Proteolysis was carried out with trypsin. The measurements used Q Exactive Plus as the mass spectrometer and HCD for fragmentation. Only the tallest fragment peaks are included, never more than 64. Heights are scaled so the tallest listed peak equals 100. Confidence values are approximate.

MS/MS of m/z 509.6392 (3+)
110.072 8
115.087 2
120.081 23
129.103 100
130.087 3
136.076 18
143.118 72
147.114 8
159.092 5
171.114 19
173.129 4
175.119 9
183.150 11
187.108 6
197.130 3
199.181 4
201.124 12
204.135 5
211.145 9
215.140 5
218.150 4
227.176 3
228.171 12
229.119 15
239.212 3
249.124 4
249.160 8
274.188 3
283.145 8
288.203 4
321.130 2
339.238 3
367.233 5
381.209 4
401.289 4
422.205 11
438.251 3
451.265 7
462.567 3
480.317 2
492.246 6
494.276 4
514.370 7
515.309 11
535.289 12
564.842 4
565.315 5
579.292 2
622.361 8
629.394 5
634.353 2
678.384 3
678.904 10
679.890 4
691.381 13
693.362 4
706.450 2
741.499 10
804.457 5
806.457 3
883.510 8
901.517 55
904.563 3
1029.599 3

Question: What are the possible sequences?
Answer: GLIDVKPLGVIW(diox)GK
Est. probability: 90%

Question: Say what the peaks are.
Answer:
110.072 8 ?
115.087 2 ?
120.081 23 ?
129.103 100 y1-H2O
130.087 3 y1-NH3
136.076 18 ?
143.118 72 a2
147.114 8 y1
159.092 5 imm W
171.114 19 b2
173.129 4 ?
175.119 9 ?
183.150 11 int. PL-CO
187.108 6 y2-NH3
197.130 3 ?
199.181 4 int. LI-CO
201.124 12 int. ID-CO
204.135 5 y2
211.145 9 int. PL
215.140 5 ?
218.150 4 ?
227.176 3 int. LI
228.171 12 int. VK
229.119 15 int. ID
239.212 3 ?
249.124 4 ?
249.160 8 ?
274.188 3 ?
283.145 8 ?
288.203 4 ?
321.130 2 ?
339.238 3 int. KPL
367.233 5 int. PLGV
381.209 4 b4-H2O
401.289 4 ?
422.205 11 y3
438.251 3 ?
451.265 7 y8(2+)
462.567 3 ?
480.317 2 int. PLGVI
492.246 6 ?
494.276 4 ?
514.370 7 ?
515.309 11 y9(2+)
535.289 12 y4
564.842 4 y10(2+)
565.315 5 ?
579.292 2 ?
622.361 8 y11(2+)
629.394 5 ?
634.353 2 y5
678.384 3 ?
678.904 10 y12(2+)
679.890 4 ?
691.381 13 y6
693.362 4 ?
706.450 2 ?
741.499 10 ?
804.457 5 y7
806.457 3 ?
883.510 8 ?
901.517 55 y8
904.563 3 ?
1029.599 3 y9